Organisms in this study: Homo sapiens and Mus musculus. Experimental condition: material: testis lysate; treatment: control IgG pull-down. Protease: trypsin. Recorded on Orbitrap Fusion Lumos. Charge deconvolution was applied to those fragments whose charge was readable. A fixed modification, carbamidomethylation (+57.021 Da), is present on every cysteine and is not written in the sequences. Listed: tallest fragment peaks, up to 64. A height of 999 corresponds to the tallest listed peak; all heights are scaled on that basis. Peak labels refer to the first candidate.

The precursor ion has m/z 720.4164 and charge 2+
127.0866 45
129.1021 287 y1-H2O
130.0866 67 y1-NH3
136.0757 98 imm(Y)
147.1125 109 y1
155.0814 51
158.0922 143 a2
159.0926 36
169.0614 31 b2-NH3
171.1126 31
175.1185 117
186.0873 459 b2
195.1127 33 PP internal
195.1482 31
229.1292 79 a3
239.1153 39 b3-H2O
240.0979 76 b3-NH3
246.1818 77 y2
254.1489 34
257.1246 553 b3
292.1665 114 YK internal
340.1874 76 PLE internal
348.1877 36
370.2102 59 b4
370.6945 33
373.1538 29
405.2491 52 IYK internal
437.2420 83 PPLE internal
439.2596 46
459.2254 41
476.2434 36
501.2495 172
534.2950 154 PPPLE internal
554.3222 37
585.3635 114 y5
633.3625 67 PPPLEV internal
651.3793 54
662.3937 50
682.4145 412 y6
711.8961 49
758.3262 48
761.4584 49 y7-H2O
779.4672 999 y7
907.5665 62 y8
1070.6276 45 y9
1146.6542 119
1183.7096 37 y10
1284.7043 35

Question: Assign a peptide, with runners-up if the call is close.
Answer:
  NAAIYKPPPLEVK - very strong, 99%

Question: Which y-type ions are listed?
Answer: y1, y2, y5, y6, y7, y8, y9 and y10.

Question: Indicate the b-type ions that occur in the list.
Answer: b2, b3 and b4.

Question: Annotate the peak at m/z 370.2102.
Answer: m/z 370.2102, ion b4, the first 4 residues (NAAI), charge 1+.